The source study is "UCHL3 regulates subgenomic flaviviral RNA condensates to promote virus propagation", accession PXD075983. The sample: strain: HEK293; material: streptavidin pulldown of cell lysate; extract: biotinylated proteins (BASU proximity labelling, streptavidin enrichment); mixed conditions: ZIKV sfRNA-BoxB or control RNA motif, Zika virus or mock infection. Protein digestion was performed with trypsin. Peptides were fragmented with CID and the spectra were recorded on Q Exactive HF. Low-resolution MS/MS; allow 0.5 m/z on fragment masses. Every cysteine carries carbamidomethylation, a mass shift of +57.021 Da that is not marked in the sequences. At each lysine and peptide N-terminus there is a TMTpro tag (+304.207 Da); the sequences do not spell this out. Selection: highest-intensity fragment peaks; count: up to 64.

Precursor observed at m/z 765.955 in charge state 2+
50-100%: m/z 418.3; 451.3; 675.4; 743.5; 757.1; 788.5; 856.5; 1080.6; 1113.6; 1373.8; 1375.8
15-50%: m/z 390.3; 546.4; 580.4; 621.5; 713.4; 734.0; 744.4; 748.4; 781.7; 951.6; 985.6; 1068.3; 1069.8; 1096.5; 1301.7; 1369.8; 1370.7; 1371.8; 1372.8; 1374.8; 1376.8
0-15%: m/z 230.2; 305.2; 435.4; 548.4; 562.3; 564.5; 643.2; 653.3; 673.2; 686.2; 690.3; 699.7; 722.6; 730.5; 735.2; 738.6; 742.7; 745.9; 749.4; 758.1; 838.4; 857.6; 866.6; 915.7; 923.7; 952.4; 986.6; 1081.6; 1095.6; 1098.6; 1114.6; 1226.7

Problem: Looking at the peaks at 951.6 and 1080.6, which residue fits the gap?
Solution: A gap of 129.0 fits glutamate (E), residue mass 129.0.

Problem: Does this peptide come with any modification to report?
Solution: No, nothing to report.

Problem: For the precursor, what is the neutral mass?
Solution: 1529.895 Da, where the mass equals 2 times (m/z − 1.00728).

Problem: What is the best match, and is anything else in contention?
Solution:
1. IQEIYEK [0.99]

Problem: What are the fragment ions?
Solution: 390.3 is a1, 418.3 is b1, 451.3 is y1, 546.4 is b2, 548.4 is y6-H2O 2+, 562.3 is y2-H2O, 580.4 is y2, 675.4 is b3, 743.5 is y3, 744.4 is y3 isotope, 757.1 is precursor-H2O 2+, 788.5 is b4, 856.5 is y4, 857.6 is y4 isotope, 951.6 is b5, 985.6 is y5, 986.6 is y5 isotope, 1080.6 is b6, 1081.6 is b6 isotope, 1095.6 is y6-H2O, 1113.6 is y6, 1114.6 is y6 isotope